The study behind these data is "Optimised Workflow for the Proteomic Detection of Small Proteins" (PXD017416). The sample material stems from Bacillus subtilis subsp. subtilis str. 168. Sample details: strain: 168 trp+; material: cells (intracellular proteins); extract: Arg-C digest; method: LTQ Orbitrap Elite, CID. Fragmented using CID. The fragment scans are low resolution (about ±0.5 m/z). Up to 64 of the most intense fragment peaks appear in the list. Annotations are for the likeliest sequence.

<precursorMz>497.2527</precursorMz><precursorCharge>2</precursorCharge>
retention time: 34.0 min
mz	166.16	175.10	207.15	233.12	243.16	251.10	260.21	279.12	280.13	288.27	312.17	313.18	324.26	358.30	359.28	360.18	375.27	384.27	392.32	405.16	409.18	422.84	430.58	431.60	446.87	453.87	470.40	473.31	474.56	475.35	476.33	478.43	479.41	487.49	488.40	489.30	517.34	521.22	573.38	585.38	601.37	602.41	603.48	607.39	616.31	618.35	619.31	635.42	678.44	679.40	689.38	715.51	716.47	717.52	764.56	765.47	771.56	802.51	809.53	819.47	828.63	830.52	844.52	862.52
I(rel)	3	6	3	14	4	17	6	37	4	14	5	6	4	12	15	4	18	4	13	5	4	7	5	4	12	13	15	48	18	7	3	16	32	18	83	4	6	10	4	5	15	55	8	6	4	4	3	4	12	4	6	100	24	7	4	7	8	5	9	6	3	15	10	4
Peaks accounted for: 175.10 -> y1; 251.10 -> a2; 279.12 -> b2; 288.27 -> y2; 358.30 -> y6(2+); 359.28 -> y3; 360.18 -> y3 M+1; 392.32 -> b3; 473.31 -> y4; 488.40 -> prec-18(2+); 521.22 -> b4; 585.38 -> y5-17; 602.41 -> y5; 603.48 -> y5 M+1; 618.35 -> b5-17; 635.42 -> b5; 689.38 -> b6-17; 715.51 -> y6; 716.47 -> y6 M+1; 802.51 -> b7-17; 819.47 -> b7; 830.52 -> y7
Possible peptides:
1. YDLENALR, probability 0.99
Modifications: none | Monoisotopic mass: 992.4927 Da | Mass error: -1.9 ppm | Intensity explained: 59% | From protein: UPF0342 protein YheA (yheA, O07542) | Residues: 10-17 | Species: Bacillus subtilis | Observed mass: 992.491 Da | Termini: one end was not made by the enzyme | Residues the ladder does not order: none